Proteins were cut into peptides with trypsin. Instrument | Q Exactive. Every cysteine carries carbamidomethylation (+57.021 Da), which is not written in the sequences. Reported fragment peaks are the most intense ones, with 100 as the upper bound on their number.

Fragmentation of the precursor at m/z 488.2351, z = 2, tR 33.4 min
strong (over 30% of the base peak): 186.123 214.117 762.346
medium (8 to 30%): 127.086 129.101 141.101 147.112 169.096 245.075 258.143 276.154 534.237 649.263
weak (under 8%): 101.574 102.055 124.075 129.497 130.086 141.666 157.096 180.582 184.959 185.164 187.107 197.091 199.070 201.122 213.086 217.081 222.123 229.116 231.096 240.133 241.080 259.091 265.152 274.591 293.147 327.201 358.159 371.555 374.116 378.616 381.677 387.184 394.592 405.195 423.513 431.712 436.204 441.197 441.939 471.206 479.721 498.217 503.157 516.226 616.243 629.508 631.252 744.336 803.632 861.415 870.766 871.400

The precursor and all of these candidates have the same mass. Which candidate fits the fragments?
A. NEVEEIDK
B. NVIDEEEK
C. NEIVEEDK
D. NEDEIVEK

The answer is NVIDEEEK, option B.

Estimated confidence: 0.99
What each peak is:
102.06	imm E
129.10	y1-H2O
130.09	y1-NH3
147.11	y1
186.12	a2
197.09	b2-NH3
201.12	int ID-CO
214.12	b2
217.08	int DE-CO
229.12	int ID
231.10	int EE-CO
241.08	int EE-H2O
245.08	int DE
258.14	y2-H2O
259.09	int EE
276.15	y2
327.20	b3
358.16	int IDE
374.12	int DEE
381.68	y6++
387.18	y3-H2O
405.20	y3
479.72	precursor-NH3++
503.16	int DEEE
516.23	y4-H2O
534.24	y4
631.25	y5-H2O
649.26	y5
744.34	y6-H2O
762.35	y6
861.42	y7